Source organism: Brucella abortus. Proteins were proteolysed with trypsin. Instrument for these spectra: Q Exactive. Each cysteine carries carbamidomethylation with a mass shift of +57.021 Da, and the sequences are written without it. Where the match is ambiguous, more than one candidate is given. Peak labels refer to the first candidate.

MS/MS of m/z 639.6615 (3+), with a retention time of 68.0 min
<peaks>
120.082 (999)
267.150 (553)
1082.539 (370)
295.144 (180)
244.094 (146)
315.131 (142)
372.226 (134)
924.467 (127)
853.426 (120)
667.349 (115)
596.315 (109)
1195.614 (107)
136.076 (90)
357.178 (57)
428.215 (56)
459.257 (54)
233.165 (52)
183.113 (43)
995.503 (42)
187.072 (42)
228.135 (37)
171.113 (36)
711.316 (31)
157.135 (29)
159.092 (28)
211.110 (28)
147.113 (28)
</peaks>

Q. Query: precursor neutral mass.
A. Mass (neutral) 1915.963 Da, computed as (m/z − 1.00728) × 3.

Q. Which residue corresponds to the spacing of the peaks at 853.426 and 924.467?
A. The two peaks differ by 71.041; this matches alanine (A), residue mass 71.037.

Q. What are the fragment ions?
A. 147.113 is y1 +K, 372.226 is y3 +PQ, 459.257 is y4 +S, 596.315 is y5 +H, 667.349 is y6 +A, 853.426 is y7 +W, 924.467 is y8 +A, 995.503 is y9 +A, 1082.539 is y10 +S, 1195.614 is y11 +I, 295.144 is b2 +FF, 267.150 is a2, 228.135 is internal LN, 244.094 is internal NE, 315.131 is internal NEA, 357.178 is internal LNE, 428.215 is internal LNEA, 120.082 is imm(F), 159.092 is imm(W)

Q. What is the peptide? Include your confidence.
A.
1) FFLNEAISAAWAHSPQK (secure)

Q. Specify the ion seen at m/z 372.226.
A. The signal at m/z 372.226 corresponds to y3, namely the last 3 residues (PQK), charge 1+.